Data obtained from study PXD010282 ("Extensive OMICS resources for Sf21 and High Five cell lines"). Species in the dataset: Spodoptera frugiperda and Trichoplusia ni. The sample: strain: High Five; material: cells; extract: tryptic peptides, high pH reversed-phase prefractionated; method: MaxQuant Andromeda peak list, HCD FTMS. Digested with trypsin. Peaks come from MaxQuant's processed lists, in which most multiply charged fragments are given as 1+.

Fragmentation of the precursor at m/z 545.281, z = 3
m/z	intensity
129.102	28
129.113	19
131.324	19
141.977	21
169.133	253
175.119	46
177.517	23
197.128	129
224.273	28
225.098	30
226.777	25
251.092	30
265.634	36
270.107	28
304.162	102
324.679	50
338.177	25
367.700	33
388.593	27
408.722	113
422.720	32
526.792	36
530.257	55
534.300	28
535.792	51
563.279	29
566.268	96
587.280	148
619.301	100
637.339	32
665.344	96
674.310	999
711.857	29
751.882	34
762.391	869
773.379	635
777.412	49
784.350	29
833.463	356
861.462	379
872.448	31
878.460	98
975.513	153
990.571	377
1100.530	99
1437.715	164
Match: PVTVHNNVVSGPEER [0.99]
Elemental formula: C69H112N22O24; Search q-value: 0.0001; Organism: Trichoplusia ni; Residues whose order the peaks leave open: P1-V2, T3-V4, P12-E13
Matched peaks: 674.310 y6 | 762.391 b7 | 773.379 y7 | 861.462 b8 | 833.463 a8 | 169.133 a2 | 1437.715 y13 | 587.280 y5 | 197.128 b2 | 304.162 y2 | 619.301 y11²⁺ | 1100.530 y10 | 530.257 y4 | 324.679 b6²⁺ | 175.119 y1 | 265.634 y4²⁺ | 422.720 b8-NH3²⁺ | 872.448 y8 | 534.300 b5 | 129.113 imm(R)